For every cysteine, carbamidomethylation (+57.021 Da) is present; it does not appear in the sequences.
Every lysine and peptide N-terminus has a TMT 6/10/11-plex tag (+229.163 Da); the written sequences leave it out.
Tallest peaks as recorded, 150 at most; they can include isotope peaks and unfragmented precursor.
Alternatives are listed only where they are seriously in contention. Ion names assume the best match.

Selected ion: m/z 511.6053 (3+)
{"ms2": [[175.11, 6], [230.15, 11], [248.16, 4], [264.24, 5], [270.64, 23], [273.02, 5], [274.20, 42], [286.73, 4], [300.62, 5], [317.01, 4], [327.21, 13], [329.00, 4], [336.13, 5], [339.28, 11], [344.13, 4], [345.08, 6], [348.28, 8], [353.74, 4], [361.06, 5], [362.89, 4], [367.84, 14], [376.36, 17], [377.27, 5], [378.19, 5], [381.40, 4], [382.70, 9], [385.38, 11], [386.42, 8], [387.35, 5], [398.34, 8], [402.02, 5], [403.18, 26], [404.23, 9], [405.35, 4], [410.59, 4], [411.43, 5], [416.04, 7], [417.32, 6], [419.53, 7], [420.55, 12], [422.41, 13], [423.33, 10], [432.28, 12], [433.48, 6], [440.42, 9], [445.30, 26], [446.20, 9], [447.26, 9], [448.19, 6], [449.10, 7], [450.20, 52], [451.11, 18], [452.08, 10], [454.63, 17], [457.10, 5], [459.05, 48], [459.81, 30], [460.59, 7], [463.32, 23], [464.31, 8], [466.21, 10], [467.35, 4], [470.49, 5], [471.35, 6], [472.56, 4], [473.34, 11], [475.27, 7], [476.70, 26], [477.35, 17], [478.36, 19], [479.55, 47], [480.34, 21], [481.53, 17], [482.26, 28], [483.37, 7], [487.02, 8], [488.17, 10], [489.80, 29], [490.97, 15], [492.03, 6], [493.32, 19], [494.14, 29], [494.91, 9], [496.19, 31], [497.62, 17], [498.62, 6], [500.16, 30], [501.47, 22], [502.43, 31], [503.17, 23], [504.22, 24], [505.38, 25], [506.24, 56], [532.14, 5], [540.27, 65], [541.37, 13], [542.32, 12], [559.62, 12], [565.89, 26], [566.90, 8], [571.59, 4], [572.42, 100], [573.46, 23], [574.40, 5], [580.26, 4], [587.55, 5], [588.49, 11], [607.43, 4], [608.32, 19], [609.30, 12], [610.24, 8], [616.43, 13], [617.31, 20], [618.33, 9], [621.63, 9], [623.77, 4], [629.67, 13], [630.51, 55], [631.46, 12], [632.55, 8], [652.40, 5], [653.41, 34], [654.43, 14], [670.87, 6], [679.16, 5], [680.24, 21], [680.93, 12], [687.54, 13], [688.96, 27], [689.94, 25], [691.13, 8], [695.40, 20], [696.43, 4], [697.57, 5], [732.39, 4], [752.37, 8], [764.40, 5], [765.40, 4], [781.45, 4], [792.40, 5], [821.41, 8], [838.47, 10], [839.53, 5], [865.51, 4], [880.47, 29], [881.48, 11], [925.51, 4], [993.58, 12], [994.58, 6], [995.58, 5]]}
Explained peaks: y1 175.11; y2 274.20; y3 403.18; y4 540.27; y5 653.41; y5^2+ 327.21; y6 781.45; y7 838.47; y8 925.51; y8^2+ 463.32; b2 445.30; b3 608.32; b4 695.40; b5 752.37; b6 880.47; b7 993.58; b8^2+ 565.89; b9^2+ 630.51; a2 417.32; y3 isotope 404.23; b2 isotope 446.20; y4 isotope 541.37; y5 isotope 654.43; b4 isotope 696.43; y7 isotope 839.53; b6 isotope 881.48; b7 isotope 994.58
Peptide: SQYSGQLHEVR (99%)
Modifications: only the fixed ones; Formula: C63[13C]4H106N19[15N]O21; Backbone bonds with an ion: 9 of 10; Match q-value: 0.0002; Protein: Oxysterol-binding protein-related protein 10 (OSBPL10, Q9BXB5); Residues: 232-242; Protein's organism: Homo sapiens; Order taken from the database: S1-Q2

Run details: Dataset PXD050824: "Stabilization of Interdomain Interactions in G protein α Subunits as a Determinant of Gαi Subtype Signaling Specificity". Sampled organism(s): Homo sapiens. The digest was prepared with trypsin. Instrument: Orbitrap Fusion; fragmentation: CID. Fragment tolerance: 0.5 m/z.